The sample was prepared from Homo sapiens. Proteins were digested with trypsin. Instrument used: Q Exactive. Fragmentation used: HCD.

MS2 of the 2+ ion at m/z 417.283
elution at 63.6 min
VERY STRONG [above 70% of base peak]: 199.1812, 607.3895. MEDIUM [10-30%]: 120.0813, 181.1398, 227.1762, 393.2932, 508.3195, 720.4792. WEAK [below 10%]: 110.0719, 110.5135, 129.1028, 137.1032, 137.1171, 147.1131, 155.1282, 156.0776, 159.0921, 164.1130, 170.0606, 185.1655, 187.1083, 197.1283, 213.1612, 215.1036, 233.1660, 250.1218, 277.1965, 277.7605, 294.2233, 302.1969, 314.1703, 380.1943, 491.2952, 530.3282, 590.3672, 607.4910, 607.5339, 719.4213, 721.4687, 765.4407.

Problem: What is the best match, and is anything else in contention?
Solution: LIVDVIR[+6.0201], probability 0.99

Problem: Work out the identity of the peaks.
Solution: y5 = 607.39 | a2 = 199.18 | y3 = 393.29 | y4 = 508.32 | b2 = 227.18 | y1 = 181.14 | y6 = 720.48 | y2-17 = 277.20 | int(VDV) = 314.17 | int(VD) = 215.10 | int(IV-28) = 185.17 | int(VD-28) = 187.11 | y5-17 = 590.37 | y4-17 = 491.30 | y2 = 294.22 | int(IV) = 213.16 | y1-17 = 164.11